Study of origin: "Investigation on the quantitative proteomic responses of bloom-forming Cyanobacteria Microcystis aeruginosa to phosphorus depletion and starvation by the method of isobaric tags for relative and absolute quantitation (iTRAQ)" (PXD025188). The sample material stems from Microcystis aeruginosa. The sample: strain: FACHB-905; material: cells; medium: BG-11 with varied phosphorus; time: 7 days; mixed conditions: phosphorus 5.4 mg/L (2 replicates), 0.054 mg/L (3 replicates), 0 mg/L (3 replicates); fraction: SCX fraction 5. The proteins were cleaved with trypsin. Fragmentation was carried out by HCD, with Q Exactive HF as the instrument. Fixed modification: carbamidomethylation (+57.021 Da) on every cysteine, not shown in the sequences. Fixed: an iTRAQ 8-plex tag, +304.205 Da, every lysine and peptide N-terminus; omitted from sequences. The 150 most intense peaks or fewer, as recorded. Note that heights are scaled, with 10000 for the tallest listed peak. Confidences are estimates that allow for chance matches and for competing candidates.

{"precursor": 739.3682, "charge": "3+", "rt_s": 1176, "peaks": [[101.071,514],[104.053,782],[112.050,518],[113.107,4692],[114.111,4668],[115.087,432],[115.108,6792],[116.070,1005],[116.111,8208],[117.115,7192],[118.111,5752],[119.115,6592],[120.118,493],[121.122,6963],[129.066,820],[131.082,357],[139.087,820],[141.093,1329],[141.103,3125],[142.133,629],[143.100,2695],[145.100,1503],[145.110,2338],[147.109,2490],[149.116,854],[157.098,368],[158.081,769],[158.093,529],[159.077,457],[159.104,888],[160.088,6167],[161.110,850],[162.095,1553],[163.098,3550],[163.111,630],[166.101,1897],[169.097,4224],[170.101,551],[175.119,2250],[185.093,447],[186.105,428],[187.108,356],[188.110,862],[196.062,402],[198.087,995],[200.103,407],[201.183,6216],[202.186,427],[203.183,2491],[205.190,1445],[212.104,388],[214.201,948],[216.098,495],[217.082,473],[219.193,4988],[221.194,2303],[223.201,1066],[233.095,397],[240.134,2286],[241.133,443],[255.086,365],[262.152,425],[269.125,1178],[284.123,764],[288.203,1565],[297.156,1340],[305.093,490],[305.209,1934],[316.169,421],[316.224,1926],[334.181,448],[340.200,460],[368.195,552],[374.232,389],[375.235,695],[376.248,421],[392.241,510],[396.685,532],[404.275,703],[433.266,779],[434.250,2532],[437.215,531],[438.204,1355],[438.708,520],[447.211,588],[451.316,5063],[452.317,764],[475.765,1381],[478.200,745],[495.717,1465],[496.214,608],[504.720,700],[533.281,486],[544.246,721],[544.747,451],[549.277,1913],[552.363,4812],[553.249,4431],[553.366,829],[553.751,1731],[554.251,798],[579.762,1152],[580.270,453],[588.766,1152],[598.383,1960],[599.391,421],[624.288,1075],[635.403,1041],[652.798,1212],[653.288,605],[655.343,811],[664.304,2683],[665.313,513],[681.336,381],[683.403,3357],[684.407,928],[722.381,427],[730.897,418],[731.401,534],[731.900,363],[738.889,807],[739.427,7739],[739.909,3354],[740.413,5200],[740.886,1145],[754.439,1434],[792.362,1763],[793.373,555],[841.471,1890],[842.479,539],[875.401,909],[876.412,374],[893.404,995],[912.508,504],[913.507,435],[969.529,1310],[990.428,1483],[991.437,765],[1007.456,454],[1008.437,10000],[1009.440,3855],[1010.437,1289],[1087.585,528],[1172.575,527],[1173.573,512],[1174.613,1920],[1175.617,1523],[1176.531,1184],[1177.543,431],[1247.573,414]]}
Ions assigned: 451.32 (y1), 552.36 (y2), 683.40 (y3), 754.44 (y4), 841.47 (y5), 912.51 (y6), 969.53 (y7), 434.25 (b1), 549.28 (b2), 664.30 (b3), 792.36 (b4), 893.40 (b5), 1008.44 (b6), 1176.53 (b8), 1247.57 (b9), 875.40 (b5-H2O), 990.43 (b6-H2O), 198.09 (GAS-H2O internal), 200.10 (AAG internal), 216.10 (GAS internal), 240.13 (PAA internal), 284.12 (DPA internal), 297.16 (PAAG internal), 101.07 (immonium Q), 104.05 (immonium M), 305.21 (tag ion), 113.11 (tag reporter), 114.11 (tag reporter), 115.11 (tag reporter), 116.11 (tag reporter), 117.12 (tag reporter), 118.11 (tag reporter), 119.12 (tag reporter), 120.12 (tag reporter), 121.12 (tag reporter), 452.32 (y1 M+1), 553.37 (y2 M+1), 665.31 (b3 M+1), 684.41 (y3 M+1), 842.48 (y5 M+1), 876.41 (b5-H2O M+1), 913.51 (y6 M+1), 991.44 (b6-H2O M+1), 1009.44 (b6 M+1), 1010.44 (b6 M+2), 1177.54 (b8 M+1)
First choice: EDDQTDPAAGASAMTK
Estimated confidence: 99%
Mods: only the fixed ones
Calculated monoisotopic mass: 2215.0888 Da
Precursor mass error: -2.7 ppm
Matched intensity: 46%
Backbone bonds with an ion: 14 of 15
From protein: Periplasmic binding protein (MAE_32490, B0JLP7)
Organism: Microcystis aeruginosa
Observed mass: 2215.083 Da